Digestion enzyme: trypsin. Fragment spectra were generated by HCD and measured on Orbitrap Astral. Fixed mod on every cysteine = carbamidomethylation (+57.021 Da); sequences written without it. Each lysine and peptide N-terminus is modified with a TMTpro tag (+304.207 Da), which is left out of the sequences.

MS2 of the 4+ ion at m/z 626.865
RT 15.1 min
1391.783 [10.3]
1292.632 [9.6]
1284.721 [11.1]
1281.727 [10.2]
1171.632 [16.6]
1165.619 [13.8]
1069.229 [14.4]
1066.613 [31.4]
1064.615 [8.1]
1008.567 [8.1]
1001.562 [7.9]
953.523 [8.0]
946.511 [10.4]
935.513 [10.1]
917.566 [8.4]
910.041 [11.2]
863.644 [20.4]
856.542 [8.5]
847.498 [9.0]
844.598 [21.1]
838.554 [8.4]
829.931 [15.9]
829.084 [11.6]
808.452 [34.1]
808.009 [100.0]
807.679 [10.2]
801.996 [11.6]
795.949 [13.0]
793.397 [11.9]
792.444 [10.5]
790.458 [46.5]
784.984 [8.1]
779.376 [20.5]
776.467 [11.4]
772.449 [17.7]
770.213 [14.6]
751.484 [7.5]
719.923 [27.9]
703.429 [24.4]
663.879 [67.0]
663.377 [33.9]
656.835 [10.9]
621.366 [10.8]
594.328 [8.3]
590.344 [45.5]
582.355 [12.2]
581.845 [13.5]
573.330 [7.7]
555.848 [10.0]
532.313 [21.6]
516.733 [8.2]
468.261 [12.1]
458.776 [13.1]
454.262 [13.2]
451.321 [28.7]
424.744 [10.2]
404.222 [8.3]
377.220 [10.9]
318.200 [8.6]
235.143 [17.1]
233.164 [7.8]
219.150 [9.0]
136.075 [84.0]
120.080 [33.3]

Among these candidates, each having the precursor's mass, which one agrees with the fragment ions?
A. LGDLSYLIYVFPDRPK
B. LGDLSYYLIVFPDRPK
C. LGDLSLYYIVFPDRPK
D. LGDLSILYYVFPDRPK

A, i.e. LGDLSYLIYVFPDRPK.

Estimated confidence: very high, 99%
Ion assignments: 120.080: imm(F) | 136.075: imm(Y) | 451.321: y1 | 458.776: y5^2 | 532.313: y6^2 | 573.330: y7-NH3^2 | 581.845: y7^2 | 590.344: b3 | 663.377: y8^2 | 703.429: b4 | 719.923: y9^2 | 772.449: b5-H2O | 776.467: y10^2 | 790.458: b5 | 935.513: b6-H2O | 953.523: b6 | 1066.613: b7